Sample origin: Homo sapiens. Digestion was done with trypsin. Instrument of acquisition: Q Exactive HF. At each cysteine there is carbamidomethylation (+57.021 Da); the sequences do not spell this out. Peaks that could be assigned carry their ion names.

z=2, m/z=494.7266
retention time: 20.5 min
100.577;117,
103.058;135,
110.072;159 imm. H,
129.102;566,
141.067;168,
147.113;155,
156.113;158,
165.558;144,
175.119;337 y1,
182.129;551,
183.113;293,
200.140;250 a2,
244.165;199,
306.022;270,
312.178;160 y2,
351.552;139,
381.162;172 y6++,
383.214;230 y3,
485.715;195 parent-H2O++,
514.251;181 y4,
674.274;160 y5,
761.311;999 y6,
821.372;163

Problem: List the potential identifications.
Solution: QVSCMAHR (prob. 0.99)

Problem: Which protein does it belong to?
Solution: Transmembrane protein 223 (TMEM223, A0PJW6), residues 153 to 160.